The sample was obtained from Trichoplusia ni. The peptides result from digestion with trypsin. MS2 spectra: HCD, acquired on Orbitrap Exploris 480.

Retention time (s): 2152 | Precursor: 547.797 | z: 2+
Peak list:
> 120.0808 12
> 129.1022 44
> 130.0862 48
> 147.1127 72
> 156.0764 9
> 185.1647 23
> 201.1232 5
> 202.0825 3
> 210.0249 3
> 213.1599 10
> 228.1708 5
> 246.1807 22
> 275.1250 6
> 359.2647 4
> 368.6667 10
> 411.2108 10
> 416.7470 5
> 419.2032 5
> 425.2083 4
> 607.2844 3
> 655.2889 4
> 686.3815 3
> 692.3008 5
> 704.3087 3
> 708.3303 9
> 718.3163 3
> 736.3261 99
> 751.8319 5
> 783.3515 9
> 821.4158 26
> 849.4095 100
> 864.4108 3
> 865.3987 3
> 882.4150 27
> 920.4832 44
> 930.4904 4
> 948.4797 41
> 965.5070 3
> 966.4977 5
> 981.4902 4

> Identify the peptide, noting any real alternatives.
FDRSTELVK - 99%

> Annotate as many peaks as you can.
147.1127 y1 | 246.1807 y2 | 359.2647 y3 | 416.7470 y7++ | 419.2032 b3 | 607.2844 b5 | 736.3261 b6 | 368.6667 b6++ | 849.4095 b7 | 425.2083 b7++ | 948.4797 b8 | 129.1022 y1-H2O | 130.0862 y1-NH3 | 228.1708 y2-H2O | 930.4904 y8-NH3 | 718.3163 b6-H2O | 708.3303 a6 | 821.4158 a7 | 920.4832 a8 | 185.1647 int LV-CO | 213.1599 int LV | 120.0808 immonium F